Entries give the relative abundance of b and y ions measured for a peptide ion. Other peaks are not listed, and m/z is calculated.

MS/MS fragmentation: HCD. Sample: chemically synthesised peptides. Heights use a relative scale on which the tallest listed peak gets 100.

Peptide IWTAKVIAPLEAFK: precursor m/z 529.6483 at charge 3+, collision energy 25
{147.11, 2.0} <y1> | {294.18, 2.0} <y2> | {300.17, 29.0} <b2> | {350.21, 1.0} <b6++> | {352.70, 46.0} <y6++> | {365.22, 3.0} <y3>
{388.22, 7.0} <y7++> | {401.22, 3.0} <b3> | {406.76, 3.0} <b7++> | {442.27, 4.0} <b8++> | {472.26, 2.0} <b4> | {490.80, 1.0} <b9++>
{494.26, 5.0} <y4> | {558.34, 9.0} <y10++> | {593.86, 6.0} <y11++> | {600.35, 2.0} <b5> | {607.34, 6.0} <y5> | {644.39, 100.0} <y12++>
{699.42, 11.0} <b6> | {704.40, 54.0} <y6> | {737.43, 56.0} <y13++> | {775.43, 23.0} <y7> | {812.50, 5.0} <b7> | {883.54, 8.0} <b8>
{888.52, 16.0} <y8> | {987.59, 8.0} <y9>

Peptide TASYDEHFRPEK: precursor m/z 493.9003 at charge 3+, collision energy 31
{147.11, 3.0} <y1> | {173.09, 22.0} <b2> | {260.12, 1.0} <b3> | {373.21, 8.0} <y3> | {407.22, 9.0} <y6++> | {471.74, 10.0} <y7++>
{610.79, 16.0} <y9++> | {654.30, 100.0} <y10++> | {676.38, 16.0} <y5> | {689.82, 28.0} <y11++> | {813.44, 10.0} <y6> | {942.48, 5.0} <y7>
{1057.51, 8.0} <y8>

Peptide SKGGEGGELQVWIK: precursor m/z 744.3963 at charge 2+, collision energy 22
{147.11, 34.0} <y1> | {216.13, 79.0} <b2> | {260.20, 34.0} <y2> | {273.16, 5.0} <b3> | {330.18, 3.0} <b4> | {446.28, 42.0} <y3>
{459.22, 38.0} <b5> | {545.34, 13.0} <y4> | {614.80, 23.0} <b12++> | {671.34, 27.0} <b13++> | {673.40, 12.0} <y5> | {700.88, 13.0} <y13++>
{702.31, 20.0} <b8> | {786.49, 13.0} <y6> | {943.45, 17.0} <b10> | {972.55, 6.0} <y8> | {1029.57, 52.0} <y9> | {1042.52, 40.0} <b11>
{1158.62, 6.0} <y10> | {1215.64, 12.0} <y11> | {1228.60, 36.0} <b12> | {1272.66, 100.0} <y12> | {1341.68, 30.0} <b13>

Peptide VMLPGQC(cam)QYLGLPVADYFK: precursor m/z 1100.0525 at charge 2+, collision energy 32
{147.11, 10.0} <y1> | {231.12, 41.0} <b2> | {294.18, 19.0} <y2> | {344.20, 4.0} <b3> | {457.24, 22.0} <y3> | {572.27, 17.0} <y4>
{626.33, 2.0} <b6> | {643.31, 25.0} <y5> | {742.38, 3.0} <y6> | {786.36, 2.0} <b7> | {839.43, 100.0} <y7> | {914.42, 1.0} <b8>
{928.46, 46.0} <y16++> | {952.51, 11.0} <y8> | {985.00, 9.0} <y17++> | {1009.54, 45.0} <y9> | {1077.49, 2.0} <b9> | {1122.62, 25.0} <y10>
{1247.59, 2.0} <b11> | {1285.68, 15.0} <y11> | {1360.68, 2.0} <b12> | {1413.74, 4.0} <y12> | {1573.77, 9.0} <y13> | {1758.85, 3.0} <y15>
{1855.90, 8.0} <y16>

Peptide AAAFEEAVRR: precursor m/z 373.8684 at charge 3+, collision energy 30
{143.08, 18.0} <b2> | {175.12, 24.0} <y1> | {214.12, 2.0} <b3> | {251.17, 7.0} <y4++> | {315.69, 10.0} <y5++> | {380.21, 41.0} <y6++>
{430.29, 1.0} <y3> | {453.74, 100.0} <y7++> | {489.26, 83.0} <y8++> | {501.33, 2.0} <y4> | {524.78, 31.0} <y9++> | {630.37, 3.0} <y5>
{759.41, 4.0} <y6>

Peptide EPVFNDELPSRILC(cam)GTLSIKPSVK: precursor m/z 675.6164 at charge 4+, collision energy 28
{147.11, 10.8} <y1> | {227.10, 3.2} <b2> | {326.17, 2.1} <b3> | {336.23, 2.1} <y6++> | {379.74, 6.5} <y7++> | {430.27, 16.1} <y4>
{436.28, 7.5} <y8++> | {486.81, 1.1} <y9++> | {515.32, 3.2} <y10++> | {558.36, 9.7} <y5> | {586.01, 60.2} <y16+++> | {595.33, 11.8} <y11++>
{623.70, 26.9} <y17+++> | {651.88, 3.2} <y12++> | {666.72, 26.9} <y18+++> | {671.45, 10.8} <y6> | {702.31, 1.1} <b6> | {705.06, 64.5} <y19+++>
{708.42, 2.1} <y13++> | {743.08, 100.0} <y20+++> | {755.90, 1.1} <b13++> | {758.48, 26.9} <y7> | {789.75, 2.1} <b21+++> | {792.10, 70.9} <y21+++>
{825.12, 16.1} <y22+++> | {829.98, 2.1} <y15++> | {831.35, 2.1} <b7> | {835.91, 1.1} <b14++> | {857.47, 2.1} <y23+++> | {871.56, 11.8} <y8>
{878.51, 73.1} <y16++> | {914.95, 1.1} <b16++> | {935.05, 14.0} <y17++> | {999.57, 6.5} <y18++> | {1029.63, 4.3} <y10> | {1057.09, 6.5} <y19++>
{1114.11, 5.4} <y20++> | {1189.66, 4.3} <y11>